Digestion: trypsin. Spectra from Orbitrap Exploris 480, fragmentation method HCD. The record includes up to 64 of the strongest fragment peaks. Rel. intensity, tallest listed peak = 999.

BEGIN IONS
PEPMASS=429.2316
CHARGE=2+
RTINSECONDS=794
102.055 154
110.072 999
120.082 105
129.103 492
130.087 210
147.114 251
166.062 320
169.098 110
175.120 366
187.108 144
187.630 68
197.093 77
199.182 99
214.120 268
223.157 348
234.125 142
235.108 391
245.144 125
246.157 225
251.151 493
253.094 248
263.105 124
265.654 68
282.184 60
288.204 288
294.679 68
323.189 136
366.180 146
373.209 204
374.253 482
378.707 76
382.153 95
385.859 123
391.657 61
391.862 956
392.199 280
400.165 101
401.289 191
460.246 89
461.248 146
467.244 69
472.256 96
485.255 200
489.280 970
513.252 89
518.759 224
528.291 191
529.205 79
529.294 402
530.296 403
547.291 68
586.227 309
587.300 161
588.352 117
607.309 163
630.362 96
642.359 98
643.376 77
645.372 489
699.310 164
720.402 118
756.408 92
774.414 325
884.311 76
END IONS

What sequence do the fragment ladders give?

Precursor m/z 429.2316 at 2+ works out to 856.449 Da neutral mass.

The y-ion series, read from the C-terminus, with a start of 19.018 (water plus a proton):
y1 147.114: +128.096 = K
y3 373.209: +226.095 = a gap consistent with E + P
y4 460.246: +87.037 = S
y5 607.309: +147.063 = F
y6 720.402: +113.093 = L/I
The last y ion falls 137.05 short of MH+, which corresponds to H

b ions read from the N-terminal end; the starting point is a proton (1.007):
b2 251.151: +250.144 = a gap consistent with H + L/I
b4 485.255: +234.104 = a gap consistent with A + Y, or F + S, or H + P
Remaining mass between the last b ion and MH+ - H2O: 354.19 = a stretch of undetermined residues

That gives HLFS[226.095]K; these steps do not settle the rest. Any L could be I.

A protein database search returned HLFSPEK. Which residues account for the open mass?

The gap of 226.095 is PE, calculated 226.095.
Whole peptide: calculated 856.444 Da, measured 856.449.

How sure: near certain, 99%
Peak labels: {"imm(E)": 102.055, "imm(H)": 110.072, "imm(F)": 120.082, "y1-H2O": 129.103, "y1-NH3": 130.087, "y1": 147.114, "a2": 223.157, "b4-H2O++": 234.125, "b2": 251.151, "y3": 373.209, "y4": 460.246, "b4-H2O": 467.244, "b4": 485.255, "y5": 607.309, "y6": 720.402}